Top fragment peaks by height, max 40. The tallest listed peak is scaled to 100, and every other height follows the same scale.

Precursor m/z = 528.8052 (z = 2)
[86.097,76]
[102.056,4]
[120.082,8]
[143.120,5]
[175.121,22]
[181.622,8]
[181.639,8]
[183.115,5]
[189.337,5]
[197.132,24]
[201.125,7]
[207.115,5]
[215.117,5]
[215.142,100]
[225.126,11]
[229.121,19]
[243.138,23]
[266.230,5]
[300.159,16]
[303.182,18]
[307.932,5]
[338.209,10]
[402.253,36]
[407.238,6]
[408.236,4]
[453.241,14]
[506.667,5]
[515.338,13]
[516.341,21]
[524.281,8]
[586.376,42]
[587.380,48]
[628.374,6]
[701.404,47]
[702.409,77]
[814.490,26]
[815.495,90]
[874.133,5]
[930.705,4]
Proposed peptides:
* EILDAIVQR, 99%
Modifications: none
Molecular formula: C46H81N13O15
Backbone bonds with an ion: 7 of 8
Source protein: Translation factor GUF1 homolog, chloroplastic (At5g08650, Q9FNM5)
Cleavage: one end was not made by the enzyme
Residues whose order the peaks leave open: E1-I2
Peak assignments: imm(L/I) 86.097 | a1 102.056 | y1 175.121 | internal-LD-CO 201.125 | a2 215.142 | b2-H2O 225.126 | internal-LD 229.121 | b2 243.138 | internal-LDA 300.159 | y2 303.182 | b3-H2O 338.209 | y3 402.253 | b4-H2O 453.241 | y4 515.338 | b5-H2O 524.281 | y5 586.376 | y6 701.404 | y7 814.490

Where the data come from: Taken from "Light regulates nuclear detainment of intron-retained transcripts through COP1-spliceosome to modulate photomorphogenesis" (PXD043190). The sample comes from Arabidopsis thaliana. Digestion enzyme: trypsin. Tandem mass spectra were obtained on Orbitrap Fusion by means of HCD fragmentation.